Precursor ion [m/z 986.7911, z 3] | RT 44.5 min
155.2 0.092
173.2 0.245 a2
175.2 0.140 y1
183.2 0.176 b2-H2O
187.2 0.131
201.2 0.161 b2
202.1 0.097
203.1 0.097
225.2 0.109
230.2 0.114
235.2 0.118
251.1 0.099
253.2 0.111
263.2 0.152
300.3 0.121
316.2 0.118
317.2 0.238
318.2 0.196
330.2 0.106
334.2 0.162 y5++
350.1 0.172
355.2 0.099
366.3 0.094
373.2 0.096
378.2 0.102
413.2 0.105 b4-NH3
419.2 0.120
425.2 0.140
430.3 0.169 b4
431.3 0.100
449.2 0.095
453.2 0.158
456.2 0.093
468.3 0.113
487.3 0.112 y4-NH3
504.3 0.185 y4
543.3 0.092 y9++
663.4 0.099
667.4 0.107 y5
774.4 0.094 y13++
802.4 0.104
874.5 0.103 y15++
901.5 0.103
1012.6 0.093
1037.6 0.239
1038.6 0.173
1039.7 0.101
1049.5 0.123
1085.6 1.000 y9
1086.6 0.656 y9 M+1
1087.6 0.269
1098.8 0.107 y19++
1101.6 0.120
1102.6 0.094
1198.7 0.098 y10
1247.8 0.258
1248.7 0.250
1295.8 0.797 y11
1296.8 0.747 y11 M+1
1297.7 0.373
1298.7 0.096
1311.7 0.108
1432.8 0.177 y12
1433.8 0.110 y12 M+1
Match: LSNDM[Oxidation]GEVSYVSLDHPIPTGYYPTMR 0.99
Mass error: -2.1 ppm
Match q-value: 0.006
From protein: Hexamerin 70b (Hex70b, Q6J4Q1)
Organism: Apis mellifera

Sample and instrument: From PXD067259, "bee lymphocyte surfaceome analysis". Sample from Apis mellifera. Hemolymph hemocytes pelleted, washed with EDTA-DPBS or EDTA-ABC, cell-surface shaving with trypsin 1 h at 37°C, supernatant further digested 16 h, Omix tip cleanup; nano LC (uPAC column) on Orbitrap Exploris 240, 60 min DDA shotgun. Experimental condition: material: hemocytes; extract: cell-surface tryptic shaving peptides. The enzyme used for digestion was trypsin. Run on Orbitrap Exploris 240, fragmented with HCD. Fragments were measured at unit resolution, so match them within 0.5 m/z.